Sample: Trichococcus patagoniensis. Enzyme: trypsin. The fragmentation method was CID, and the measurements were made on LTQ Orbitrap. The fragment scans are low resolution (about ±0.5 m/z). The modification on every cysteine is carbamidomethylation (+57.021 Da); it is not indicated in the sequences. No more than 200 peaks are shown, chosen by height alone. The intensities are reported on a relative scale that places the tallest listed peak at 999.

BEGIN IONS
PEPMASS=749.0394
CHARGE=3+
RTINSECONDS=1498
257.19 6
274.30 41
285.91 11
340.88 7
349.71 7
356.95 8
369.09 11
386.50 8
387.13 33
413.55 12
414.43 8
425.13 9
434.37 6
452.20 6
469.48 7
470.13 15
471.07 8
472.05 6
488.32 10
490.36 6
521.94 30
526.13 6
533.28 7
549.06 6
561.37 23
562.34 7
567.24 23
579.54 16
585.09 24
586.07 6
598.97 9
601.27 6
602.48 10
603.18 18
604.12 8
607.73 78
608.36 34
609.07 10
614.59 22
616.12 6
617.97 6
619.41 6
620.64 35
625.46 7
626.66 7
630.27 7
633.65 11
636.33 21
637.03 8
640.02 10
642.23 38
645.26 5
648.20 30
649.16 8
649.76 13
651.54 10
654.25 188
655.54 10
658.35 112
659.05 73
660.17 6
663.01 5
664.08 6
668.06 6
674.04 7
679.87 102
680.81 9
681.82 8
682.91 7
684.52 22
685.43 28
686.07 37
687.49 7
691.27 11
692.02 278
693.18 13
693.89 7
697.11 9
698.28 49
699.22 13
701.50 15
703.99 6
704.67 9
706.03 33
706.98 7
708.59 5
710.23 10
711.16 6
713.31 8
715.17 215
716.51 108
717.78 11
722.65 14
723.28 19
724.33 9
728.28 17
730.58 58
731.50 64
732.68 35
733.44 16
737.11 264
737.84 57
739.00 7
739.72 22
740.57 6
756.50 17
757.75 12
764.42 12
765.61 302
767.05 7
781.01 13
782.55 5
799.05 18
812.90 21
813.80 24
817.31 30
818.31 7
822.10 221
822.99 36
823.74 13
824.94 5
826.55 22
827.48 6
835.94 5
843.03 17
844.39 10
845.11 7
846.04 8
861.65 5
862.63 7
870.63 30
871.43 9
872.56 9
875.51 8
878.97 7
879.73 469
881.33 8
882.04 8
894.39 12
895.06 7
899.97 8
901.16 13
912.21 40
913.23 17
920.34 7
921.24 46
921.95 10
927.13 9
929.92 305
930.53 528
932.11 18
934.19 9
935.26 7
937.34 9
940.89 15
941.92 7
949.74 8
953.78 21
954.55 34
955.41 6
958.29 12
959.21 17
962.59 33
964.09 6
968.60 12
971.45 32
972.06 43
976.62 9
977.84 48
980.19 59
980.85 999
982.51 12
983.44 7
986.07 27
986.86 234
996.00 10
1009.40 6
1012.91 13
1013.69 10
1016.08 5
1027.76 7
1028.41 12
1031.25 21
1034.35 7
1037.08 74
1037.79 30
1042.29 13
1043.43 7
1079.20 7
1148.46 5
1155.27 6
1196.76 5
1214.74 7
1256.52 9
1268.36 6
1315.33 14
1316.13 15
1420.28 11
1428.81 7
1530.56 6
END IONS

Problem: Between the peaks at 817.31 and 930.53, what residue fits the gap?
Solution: The residue matching the gap of 113.22 is leucine or isoleucine (L/I), residue mass 113.08.

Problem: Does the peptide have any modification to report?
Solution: Nope.

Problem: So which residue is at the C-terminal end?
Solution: Residue: arginine (R).

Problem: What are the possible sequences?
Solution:
1) GDITTDLTITGDTDKHGTEVR 99%

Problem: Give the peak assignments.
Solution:
274.30,y(2)
387.13,b(4)
521.94,y(9)²⁺
561.37,y(5)
562.34,y(5)+i
654.25,y(18)³⁺
658.35,y(12)²⁺ or b(19)³⁺
692.02,y(19)³⁺
715.17,y(13)²⁺
716.51,b(7)
765.61,y(14)²⁺
817.31,b(8)
818.31,b(8)+i
822.10,y(15)²⁺
826.55,y(7)
827.48,y(7)+i
879.73,y(16)²⁺
929.92,y(17)²⁺
930.53,b(9)
980.85,y(18)²⁺
986.86,b(19)²⁺
1037.08,y(19)²⁺